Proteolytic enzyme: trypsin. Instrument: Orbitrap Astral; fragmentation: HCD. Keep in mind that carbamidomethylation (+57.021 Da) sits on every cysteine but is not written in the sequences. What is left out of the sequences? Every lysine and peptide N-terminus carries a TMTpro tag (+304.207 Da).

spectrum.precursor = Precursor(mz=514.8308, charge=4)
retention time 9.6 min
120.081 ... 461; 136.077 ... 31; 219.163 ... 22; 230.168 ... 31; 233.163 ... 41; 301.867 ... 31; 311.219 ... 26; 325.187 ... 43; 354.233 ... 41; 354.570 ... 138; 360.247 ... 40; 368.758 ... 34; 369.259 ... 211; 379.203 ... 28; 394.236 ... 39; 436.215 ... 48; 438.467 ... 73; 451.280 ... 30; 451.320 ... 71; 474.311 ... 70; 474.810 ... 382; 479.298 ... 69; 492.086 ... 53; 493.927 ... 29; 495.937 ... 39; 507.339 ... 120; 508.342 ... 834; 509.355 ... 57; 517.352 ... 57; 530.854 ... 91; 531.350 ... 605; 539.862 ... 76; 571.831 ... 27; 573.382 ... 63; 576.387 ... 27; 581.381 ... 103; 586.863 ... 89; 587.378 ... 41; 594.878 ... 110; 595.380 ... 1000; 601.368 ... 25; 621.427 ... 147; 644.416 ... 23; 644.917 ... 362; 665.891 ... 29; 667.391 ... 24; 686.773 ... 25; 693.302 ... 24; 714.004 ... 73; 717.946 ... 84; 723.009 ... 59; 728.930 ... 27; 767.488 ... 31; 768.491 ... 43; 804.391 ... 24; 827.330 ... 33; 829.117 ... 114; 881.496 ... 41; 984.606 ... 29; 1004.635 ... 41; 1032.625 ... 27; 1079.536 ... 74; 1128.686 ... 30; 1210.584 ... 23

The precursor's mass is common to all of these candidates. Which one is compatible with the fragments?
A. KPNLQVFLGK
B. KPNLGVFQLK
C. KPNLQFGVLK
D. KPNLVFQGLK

A

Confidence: 99%
Peak labels: 120.081 immonium F; 311.219 y3^2+; 325.187 internal PNL; 369.259 b1^2+; 451.320 y1; 474.810 b3^2+; 508.342 y2; 531.350 b4^2+; 586.863 b5-17^2+; 595.380 b5^2+; 621.427 y3; 644.917 b6^2+; 768.491 y4